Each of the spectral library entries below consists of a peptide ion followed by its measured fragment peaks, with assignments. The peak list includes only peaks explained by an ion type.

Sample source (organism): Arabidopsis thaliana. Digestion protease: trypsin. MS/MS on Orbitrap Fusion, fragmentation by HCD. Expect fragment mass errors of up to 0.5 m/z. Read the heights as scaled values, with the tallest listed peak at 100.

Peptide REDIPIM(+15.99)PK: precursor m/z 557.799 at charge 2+
```text
[226.16,16] [y2-H2O]
[244.27,100] [y2]
[286.11,5] [b2]
[306.27,22] [b5++]
[384.32,8] [b3-NH3]
[391.22,12] [y3]
[401.33,35] [b3]
[504.36,59] [y4]
[505.23,17] [y4 iso1]
[514.32,56] [b4]
[515.49,9] [b4 iso1]
[601.41,8] [y5]
[714.40,4] [y6]
[724.56,53] [b6]
[871.62,67] [b7]
[872.63,29] [b7 iso1]
```
Conf.: high, 99%